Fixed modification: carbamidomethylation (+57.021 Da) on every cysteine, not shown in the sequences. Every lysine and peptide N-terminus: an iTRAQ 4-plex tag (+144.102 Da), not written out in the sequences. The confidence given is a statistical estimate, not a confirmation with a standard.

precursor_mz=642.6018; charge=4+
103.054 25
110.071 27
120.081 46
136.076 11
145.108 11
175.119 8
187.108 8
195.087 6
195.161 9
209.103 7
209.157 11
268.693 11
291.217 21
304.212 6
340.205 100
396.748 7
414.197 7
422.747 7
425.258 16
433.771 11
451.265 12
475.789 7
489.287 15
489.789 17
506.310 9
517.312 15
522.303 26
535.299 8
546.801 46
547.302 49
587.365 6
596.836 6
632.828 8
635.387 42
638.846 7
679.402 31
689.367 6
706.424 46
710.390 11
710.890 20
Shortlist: {"KFDLGQDVIDFTGHALALYR": 0.99}
Mods: only the fixed ones
Chemical formula: C113[13C]6H183N29[15N]2O32
Calculated monoisotopic mass: 2566.3787 Da
Precursor mass error: -0.3 ppm
Share of listed intensity explained: 74%
Cleavages seen: 12 of 19
Order taken from the database: F2-D3, V8-D10, F11-H14, L18-Y19
Fragment annotation: H immonium at 110.071 | F immonium at 120.081 | Y immonium at 136.076 | tag ion at 145.108 | y1 at 175.119 | int(GH) at 195.087 | int(HA) at 209.103 | b1^2+ at 209.157 | b3^2+ at 340.205 | b4^2+ at 396.748 | int(DLGQ) at 414.197 | b5^2+ at 425.258 | y3 at 451.265 | b6^2+ at 489.287 | b6^2+ iso1 at 489.789 | y4 at 522.303 | b7^2+ at 546.801 | b7^2+ iso1 at 547.302 | y5 at 635.387 | b3 at 679.402 | y6 at 706.424 | b10^2+ at 710.390

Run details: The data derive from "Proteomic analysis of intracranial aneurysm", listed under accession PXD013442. This sample is of Homo sapiens origin. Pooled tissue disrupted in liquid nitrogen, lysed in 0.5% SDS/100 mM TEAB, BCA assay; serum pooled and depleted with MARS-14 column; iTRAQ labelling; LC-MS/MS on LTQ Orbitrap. Peptides were generated by digestion with trypsin. Recorded with HCD fragmentation (instrument: LTQ Orbitrap).